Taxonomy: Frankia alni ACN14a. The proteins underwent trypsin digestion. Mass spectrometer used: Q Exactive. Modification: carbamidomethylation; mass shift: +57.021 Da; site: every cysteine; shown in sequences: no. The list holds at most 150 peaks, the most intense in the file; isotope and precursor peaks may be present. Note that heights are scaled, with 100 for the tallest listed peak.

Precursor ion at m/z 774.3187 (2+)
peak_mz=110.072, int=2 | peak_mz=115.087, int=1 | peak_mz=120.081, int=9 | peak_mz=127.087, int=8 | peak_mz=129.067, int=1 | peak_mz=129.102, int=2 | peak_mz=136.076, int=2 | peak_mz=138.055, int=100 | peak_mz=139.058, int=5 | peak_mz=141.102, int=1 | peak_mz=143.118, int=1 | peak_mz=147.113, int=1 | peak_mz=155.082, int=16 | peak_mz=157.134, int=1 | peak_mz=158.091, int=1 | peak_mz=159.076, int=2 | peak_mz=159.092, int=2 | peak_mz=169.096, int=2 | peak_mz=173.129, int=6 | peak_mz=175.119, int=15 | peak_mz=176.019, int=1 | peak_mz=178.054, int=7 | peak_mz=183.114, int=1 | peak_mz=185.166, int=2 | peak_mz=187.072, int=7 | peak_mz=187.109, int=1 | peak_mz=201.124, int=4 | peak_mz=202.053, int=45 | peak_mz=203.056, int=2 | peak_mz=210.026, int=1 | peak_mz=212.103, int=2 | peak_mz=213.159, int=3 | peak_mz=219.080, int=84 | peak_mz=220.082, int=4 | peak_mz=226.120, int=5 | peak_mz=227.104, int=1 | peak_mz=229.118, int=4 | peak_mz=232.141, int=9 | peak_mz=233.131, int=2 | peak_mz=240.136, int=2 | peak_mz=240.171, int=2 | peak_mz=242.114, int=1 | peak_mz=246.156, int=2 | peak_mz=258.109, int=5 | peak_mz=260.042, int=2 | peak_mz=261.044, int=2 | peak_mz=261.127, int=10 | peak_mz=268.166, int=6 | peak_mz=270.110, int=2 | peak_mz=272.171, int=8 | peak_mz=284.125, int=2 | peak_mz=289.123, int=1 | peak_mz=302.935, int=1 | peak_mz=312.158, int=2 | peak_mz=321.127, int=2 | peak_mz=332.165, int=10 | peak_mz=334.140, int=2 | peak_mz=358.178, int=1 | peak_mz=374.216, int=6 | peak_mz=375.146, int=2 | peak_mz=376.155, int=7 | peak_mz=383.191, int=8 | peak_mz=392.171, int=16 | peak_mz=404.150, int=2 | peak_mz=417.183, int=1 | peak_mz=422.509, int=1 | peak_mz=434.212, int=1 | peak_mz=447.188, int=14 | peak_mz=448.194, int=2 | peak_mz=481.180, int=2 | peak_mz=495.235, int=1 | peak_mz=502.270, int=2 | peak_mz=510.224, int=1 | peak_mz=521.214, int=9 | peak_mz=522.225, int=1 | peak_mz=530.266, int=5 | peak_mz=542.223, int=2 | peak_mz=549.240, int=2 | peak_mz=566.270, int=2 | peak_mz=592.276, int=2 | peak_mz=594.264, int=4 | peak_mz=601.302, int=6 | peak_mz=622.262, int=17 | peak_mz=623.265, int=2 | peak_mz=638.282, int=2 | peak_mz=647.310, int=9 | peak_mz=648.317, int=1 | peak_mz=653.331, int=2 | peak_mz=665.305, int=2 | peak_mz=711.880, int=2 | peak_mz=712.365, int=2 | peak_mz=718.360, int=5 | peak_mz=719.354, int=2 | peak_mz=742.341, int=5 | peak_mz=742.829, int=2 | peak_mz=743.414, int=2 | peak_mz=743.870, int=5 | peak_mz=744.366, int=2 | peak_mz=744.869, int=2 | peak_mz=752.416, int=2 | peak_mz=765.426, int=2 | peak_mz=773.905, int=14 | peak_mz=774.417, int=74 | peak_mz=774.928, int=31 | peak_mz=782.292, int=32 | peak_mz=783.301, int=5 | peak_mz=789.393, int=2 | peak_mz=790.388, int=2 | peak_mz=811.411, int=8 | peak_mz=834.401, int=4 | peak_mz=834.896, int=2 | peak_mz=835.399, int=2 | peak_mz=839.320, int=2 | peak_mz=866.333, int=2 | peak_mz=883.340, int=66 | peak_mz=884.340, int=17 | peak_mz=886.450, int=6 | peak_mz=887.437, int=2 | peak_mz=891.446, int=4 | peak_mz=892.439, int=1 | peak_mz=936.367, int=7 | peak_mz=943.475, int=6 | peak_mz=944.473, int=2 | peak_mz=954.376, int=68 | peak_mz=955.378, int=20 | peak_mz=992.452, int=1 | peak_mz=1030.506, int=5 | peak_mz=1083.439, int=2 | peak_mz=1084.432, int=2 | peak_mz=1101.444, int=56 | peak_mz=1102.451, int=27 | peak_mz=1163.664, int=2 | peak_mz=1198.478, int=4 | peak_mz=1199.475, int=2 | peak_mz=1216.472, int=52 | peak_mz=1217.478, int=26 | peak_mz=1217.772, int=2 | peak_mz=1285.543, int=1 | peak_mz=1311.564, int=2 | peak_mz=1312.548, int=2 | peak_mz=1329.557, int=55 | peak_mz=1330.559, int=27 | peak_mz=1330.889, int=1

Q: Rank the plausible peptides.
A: AM[+15.9949]LDFATCTECGR (99%)

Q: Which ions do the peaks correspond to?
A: 120.08 [immonium F] | 155.08 [b2-CH4SO] | 158.09 [y1-NH3] | 175.12 [y1] | 201.12 [LD-CO internal] | 219.08 [b2] | 220.08 [b2 13C] | 229.12 [LD internal] | 232.14 [y2] | 233.13 [M[+15.9949]L-CO internal] | 261.13 [M[+15.9949]L internal] | 268.17 [b3-CH4SO] | 332.17 [b3] | 334.14 [DFA internal] | 375.15 [y3-NH3] | 376.16 [M[+15.9949]LD internal] | 383.19 [b4-CH4SO] | 392.17 [y3] | 447.19 [b4] | 448.19 [b4 13C] | 521.21 [y4] | 542.22 [y9-H2O++] | 594.26 [b5] | 601.30 [b6-CH4SO] | 622.26 [y5] | 623.27 [y5 13C] | 782.29 [y6] | 783.30 [y6 13C] | 883.34 [y7] | 884.34 [y7 13C] | 936.37 [y8-H2O] | 954.38 [y8] | 955.38 [y8 13C] | 1083.44 [y9-H2O] | 1101.44 [y9] | 1102.45 [y9 13C] | 1216.47 [y10] | 1217.48 [y10 13C] | 1329.56 [y11] | 1330.56 [y11 13C]